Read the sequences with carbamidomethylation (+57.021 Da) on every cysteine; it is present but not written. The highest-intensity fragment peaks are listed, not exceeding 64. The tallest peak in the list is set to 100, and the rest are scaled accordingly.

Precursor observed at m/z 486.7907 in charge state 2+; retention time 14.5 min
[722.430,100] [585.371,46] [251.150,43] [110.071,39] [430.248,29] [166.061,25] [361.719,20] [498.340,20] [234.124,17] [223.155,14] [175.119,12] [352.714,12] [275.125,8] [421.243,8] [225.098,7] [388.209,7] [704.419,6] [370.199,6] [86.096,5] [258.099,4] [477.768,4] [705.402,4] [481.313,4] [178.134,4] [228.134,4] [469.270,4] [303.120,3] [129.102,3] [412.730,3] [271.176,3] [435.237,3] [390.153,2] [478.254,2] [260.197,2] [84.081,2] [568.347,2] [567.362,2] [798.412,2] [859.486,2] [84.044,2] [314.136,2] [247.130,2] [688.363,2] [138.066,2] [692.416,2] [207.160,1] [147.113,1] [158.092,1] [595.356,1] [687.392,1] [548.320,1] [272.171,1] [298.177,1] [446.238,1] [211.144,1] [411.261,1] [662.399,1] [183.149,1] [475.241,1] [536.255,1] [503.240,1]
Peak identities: 175.119 is y1; 498.340 is y4; 585.371 is y5; 722.430 is y6; 361.719 is y6++; 859.486 is y7; 430.248 is y7++; 251.150 is b2; 388.209 is b3; 475.241 is b4; 158.092 is y1-NH3; 271.176 is y2-NH3; 481.313 is y4-NH3; 567.362 is y5-H2O; 568.347 is y5-NH3; 704.419 is y6-H2O; 705.402 is y6-NH3; 352.714 is y6-H2O++; 421.243 is y7-H2O++; 370.199 is b3-H2O; 223.155 is a2; 183.149 is internal PI-CO; 211.144 is internal PI; 225.098 is internal HS; 247.130 is internal HH-CO; 275.125 is internal HH; 298.177 is internal SPI; 411.261 is internal SPIL; 435.237 is internal HSPI; 86.096 is L/I immonium; 110.071 is H immonium
Candidate peptides:
  IHHSPILR [very high, 99%]
Modified residues: none
Formula: C44H73N15O10
Calculated monoisotopic mass: 971.5665 Da
From protein: Uncharacterized protein (KIW84_031567, A0A9D5AVE4)
Location: 26-33
Organism: Pisum sativum
Observed mass: 971.567 Da
Order not fixed by the main ion series: P5-L7

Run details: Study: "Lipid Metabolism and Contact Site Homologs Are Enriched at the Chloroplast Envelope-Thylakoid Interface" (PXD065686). This one is from Lathyrus oleraceus. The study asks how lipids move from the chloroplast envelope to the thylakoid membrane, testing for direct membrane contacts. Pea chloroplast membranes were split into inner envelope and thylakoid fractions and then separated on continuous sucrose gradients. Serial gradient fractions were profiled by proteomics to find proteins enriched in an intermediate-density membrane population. The digest was prepared with trypsin. The experiment used Orbitrap Eclipse as its mass spectrometer.